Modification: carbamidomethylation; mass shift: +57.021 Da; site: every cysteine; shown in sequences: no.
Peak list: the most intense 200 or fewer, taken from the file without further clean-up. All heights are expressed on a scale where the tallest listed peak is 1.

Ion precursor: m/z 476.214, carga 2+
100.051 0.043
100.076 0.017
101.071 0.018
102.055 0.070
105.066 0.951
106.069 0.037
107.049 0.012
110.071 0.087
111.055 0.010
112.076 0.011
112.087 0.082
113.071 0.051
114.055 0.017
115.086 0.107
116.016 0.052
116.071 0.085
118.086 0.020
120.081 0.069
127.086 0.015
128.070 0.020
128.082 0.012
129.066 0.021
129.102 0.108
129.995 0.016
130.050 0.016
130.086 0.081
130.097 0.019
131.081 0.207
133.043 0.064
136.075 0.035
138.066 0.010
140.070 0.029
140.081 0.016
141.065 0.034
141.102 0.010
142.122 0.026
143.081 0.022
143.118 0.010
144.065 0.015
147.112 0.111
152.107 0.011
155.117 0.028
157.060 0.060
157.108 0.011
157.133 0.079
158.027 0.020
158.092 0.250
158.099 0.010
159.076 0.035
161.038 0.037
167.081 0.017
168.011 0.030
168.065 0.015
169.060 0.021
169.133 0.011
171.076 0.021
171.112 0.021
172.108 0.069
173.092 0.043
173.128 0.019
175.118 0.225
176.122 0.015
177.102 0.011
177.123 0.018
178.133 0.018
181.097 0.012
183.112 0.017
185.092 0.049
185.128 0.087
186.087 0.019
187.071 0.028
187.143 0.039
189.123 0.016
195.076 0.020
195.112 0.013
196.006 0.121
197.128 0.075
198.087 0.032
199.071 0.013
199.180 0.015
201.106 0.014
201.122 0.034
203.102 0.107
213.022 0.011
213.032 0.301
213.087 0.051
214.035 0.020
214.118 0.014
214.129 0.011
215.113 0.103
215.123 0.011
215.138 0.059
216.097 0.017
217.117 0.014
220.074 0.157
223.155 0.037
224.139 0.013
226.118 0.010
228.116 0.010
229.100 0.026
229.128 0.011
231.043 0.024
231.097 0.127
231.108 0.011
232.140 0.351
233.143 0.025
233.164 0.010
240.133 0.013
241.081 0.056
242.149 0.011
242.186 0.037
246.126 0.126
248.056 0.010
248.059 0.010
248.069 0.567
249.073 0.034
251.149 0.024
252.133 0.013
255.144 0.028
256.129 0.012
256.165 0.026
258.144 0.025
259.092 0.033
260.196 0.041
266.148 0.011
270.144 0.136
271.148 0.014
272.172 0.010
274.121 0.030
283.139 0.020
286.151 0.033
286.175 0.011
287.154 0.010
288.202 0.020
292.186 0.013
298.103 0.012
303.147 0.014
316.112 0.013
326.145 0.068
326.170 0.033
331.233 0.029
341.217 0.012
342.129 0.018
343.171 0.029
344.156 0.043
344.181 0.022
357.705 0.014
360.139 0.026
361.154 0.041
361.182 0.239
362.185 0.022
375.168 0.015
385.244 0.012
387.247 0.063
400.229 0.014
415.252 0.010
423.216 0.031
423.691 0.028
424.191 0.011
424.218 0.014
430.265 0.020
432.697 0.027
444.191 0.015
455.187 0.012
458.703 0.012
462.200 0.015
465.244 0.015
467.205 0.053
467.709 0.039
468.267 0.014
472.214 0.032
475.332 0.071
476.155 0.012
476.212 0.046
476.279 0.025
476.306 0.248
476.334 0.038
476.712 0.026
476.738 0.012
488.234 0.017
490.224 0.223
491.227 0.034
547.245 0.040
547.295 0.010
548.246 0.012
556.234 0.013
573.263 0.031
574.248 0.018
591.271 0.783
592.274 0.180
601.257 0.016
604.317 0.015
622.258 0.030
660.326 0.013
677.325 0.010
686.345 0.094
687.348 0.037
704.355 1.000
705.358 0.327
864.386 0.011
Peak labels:
102.055	imm(E)
112.087	imm(R-NH3)
133.043	imm(C(cam))
157.108	y1-H2O+
158.092	y1-NH3+
159.076	internal EG-CO
169.060	internal EG-H2O
175.118	y1+
176.122	y1+ M+1
187.071	internal EG
187.143	internal LT-CO
197.128	internal LT-H2O
203.102	internal TE-CO
213.087	internal TE-H2O
214.129	y2-H2O+
215.113	y2-NH3+
215.138	internal LT
220.074	a2+
231.097	internal TE
232.140	y2+
233.143	y2+ M+1
241.081	internal EE-H2O
246.126	internal CL-CO
248.069	b2+
249.073	b2+ M+1
259.092	internal EE
274.121	internal CL
298.103	internal EEG-H2O
316.112	internal EEG
326.170	internal LTE-H2O
342.129	internal TEE-H2O
343.171	y3-H2O+
344.156	y3-NH3+
344.181	internal LTE
360.139	internal TEE
361.154	b3+
361.182	y3+
362.185	y3+ M+1
375.168	internal CLT
423.691	y7-H2O++
424.191	y7-H2O++ M+1
432.697	y7++
444.191	b4-H2O+
462.200	b4+
467.205	precursor-H2O++
467.709	precursor-H2O++ M+1
472.214	y4-H2O+
476.212	precursor++
490.224	y4+
491.227	y4+ M+1
573.263	y5-H2O+
574.248	y5-NH3+
591.271	y5+
592.274	y5+ M+1
686.345	y6-H2O+
687.348	y6-H2O+ M+1
704.355	y6+
705.358	y6+ M+1
864.386	y7+
Plausible peptides:
* SCLTEEGR (confident, 99%)
PTMs: only the fixed ones; Explained intensity: 54%; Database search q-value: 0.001; Residues whose order the peaks leave open: none

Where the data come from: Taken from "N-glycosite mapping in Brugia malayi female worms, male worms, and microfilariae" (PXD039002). The origin of the sample is Brugia malayi. Sample conditions: material: microfilariae; time: microfilariae; treatment: PNGase F deglycosylation in 18O water; extract: total tryptic peptides (no enrichment). Protease for the digest: trypsin. Measured on Q Exactive (HCD).